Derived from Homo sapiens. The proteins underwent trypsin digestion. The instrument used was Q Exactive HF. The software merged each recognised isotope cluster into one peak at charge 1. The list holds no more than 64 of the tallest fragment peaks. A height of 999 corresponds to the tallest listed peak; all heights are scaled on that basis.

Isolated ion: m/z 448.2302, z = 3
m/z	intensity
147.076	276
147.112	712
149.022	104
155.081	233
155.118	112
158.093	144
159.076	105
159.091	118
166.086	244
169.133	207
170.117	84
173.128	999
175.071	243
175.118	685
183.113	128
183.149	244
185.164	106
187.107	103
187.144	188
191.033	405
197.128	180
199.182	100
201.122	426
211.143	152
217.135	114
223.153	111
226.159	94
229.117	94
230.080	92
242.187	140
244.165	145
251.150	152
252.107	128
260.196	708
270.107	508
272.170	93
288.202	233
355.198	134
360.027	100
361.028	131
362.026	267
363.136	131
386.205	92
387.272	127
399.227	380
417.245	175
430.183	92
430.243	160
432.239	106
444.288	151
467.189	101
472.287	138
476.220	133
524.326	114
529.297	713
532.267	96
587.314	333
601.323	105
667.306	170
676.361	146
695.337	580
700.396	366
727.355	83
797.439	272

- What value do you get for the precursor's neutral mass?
  1341.669 Da, calculated as (m/z − 1.00728) × 3.

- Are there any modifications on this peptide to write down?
  No, there is none to report.

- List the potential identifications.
  SSQNHLFPGDLK (99%)

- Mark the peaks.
  529.30 = y5; 147.11 = y1; 260.20 = y2; 270.11 = internal-PGD; 147.08 = a2; 175.07 = b2; 667.31 = b6; 676.36 = y6; 242.19 = y2-18; 476.22 = b9-17^2+; 432.24 = y4

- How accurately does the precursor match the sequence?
  Using the theoretical m/z of 448.2298, one obtains an error of +0.8 ppm.

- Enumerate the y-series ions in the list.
  y1, y2, y4, y5 and y6.

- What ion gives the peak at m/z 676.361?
  mz=676.361; ion=y6; description=the last 6 residues (FPGDLK), charge 1+